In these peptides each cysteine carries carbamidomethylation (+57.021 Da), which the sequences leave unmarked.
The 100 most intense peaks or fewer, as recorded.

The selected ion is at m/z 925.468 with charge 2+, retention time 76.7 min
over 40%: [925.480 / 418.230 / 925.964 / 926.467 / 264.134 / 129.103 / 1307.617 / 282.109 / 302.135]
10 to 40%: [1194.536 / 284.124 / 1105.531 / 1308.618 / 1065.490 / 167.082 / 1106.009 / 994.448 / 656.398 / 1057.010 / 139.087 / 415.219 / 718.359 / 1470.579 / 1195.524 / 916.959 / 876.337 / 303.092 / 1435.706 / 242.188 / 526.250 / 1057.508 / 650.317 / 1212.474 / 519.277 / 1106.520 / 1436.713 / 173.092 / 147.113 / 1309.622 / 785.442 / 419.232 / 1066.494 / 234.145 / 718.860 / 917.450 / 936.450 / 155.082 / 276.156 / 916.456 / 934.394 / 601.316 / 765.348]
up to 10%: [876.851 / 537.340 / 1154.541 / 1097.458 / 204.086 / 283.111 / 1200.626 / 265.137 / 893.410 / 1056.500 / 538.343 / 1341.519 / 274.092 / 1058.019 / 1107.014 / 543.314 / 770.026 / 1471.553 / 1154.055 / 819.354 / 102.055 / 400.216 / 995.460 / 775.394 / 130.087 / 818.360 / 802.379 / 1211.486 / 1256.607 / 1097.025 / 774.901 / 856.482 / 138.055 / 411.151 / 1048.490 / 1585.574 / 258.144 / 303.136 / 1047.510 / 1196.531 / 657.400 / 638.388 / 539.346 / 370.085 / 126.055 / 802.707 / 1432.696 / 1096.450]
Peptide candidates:
- ATELKLEATQDMTPSSK, 99%
Mods: none
Formula: C77H132N20O30S
Matched intensity: 45%
Bond coverage: 14 of 16
Protein: Microtubule-associated protein 2 (MAP2, P11137)
Protein positions: 1067-1083
Ion assignments: 102.055 Imm-E | 129.103 y1-H2O | 130.087 y1-NH3 | 147.113 y1 | 155.082 b2-H2O | 173.092 b2 | 234.145 y2 | 242.188 int(LK) | 284.124 b3-H2O | 302.135 b3 | 303.136 b3+i | 400.216 y4-H2O | 415.219 b4 | 418.230 y4 | 419.232 y4+i | 519.277 y5 | 543.314 b5 | 638.388 b6-H2O | 650.317 y6 | 656.398 b6 | 657.400 b6+i | 718.359 y13^2 | 718.860 y13^2+i | 765.348 y7 | 774.901 y14^2 | 785.442 b7 | 856.482 b8 | 893.410 y8 | 916.456 precursor-H2O^2 | 916.959 precursor-NH3^2 | 994.448 y9 | 995.460 y9+i | 1065.490 y10 | 1066.494 y10+i | 1194.536 y11 | 1307.617 y12 | 1308.618 y12+i | 1309.622 y12+2i | 1432.696 b13 | 1435.706 y13 | 1436.713 y13+i

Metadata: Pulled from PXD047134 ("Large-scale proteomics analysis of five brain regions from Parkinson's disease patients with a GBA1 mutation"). The sample derives from Homo sapiens. Digest: trypsin. The peptide ions were fragmented by HCD; the mass spectrometer was Q Exactive HF.